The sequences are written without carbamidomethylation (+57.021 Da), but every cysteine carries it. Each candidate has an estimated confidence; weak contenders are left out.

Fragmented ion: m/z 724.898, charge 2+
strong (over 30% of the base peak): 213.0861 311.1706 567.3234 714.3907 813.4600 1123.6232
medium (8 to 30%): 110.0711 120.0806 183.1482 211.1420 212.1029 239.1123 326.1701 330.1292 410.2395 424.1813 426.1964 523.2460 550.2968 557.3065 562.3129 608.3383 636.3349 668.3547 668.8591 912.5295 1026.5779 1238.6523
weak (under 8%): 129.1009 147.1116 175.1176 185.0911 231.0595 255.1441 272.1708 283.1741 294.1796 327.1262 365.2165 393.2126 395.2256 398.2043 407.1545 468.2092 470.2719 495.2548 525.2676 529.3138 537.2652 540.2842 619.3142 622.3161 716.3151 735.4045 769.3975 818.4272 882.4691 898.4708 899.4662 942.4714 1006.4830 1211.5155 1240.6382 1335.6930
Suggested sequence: LPDPNVVFPPTPR (0.99)
Modifications: none; Molecular formula: C68H105N17O18; Calculated monoisotopic mass: 1447.7823 Da; Intensity explained: 83%; Neutral mass: 1447.781 Da; Residues whose order the peaks leave open: P10-T11
Peak annotations: immonium F 120.08 | y1 175.12 | a2 183.15 | int. PD-CO 185.09 | b2 211.14 | int. PN 212.10 | int. PD 213.09 | y2-NH3 255.14 | y2 272.17 | int. PNV 311.17 | b3 326.17 | int. DPN 327.13 | int. PPTP 393.21 | int. PNVV 410.24 | int. PDPN 424.18 | int. DPNV 426.20 | y4 470.27 | int. PDPNV 523.25 | b5 537.27 | y5-NH3 550.30 | int. PNVVF 557.31 | y10^2+ 562.31 | y5 567.32 | a6 608.34 | b6-NH3 619.31 | int. PDPNVV 622.32 | b6 636.33 | y12^2+ 668.35 | y12^2+ isotope 668.86 | y6 714.39 | b7 735.40 | y7 813.46 | b8 882.47 | y8 912.53 | y9 1026.58 | y10 1123.62 | y11 1238.65 | y12 1335.69

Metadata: The sample: run type: standard. Fragmentation mode: HCD. Material: synthetic peptides.